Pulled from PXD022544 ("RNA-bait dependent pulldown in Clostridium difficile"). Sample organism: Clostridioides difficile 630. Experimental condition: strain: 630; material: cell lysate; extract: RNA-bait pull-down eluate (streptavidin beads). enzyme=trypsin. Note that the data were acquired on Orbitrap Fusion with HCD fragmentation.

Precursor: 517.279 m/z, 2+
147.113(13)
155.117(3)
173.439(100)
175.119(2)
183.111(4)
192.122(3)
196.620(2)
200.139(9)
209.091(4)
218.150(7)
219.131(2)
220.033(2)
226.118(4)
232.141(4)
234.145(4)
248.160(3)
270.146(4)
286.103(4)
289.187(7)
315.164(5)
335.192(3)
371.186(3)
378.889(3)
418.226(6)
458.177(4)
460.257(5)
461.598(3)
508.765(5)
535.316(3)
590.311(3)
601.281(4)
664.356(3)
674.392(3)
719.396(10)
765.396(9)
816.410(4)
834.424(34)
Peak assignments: y1 +K = 147.113 | y2 +A = 218.150 | y3 +A = 289.187 | y4 +E = 418.226 | y7 +STI = 719.396 | y8 +N[+0.9840] = 834.424 | b2 +AK = 200.139 | b3 +N[+0.9840] = 315.164 | b8 = 816.410 | b2-NH3 = 183.111 | parent-NH3 2+ = 508.765
Candidate sequences:
* AKN[+0.9840]STIEAAK (confidence 0.99)
Modifications: deamidation on N3; Molecular formula: C43H76N12O17; Explained intensity: 35%; Protein: Aldehyde-alcohol dehydrogenase (adhE1, Q184F6); Residues: 147-156; Precursor neutral mass: 1032.543 Da; Order not shown by the fragments: A1-K2, S4-I6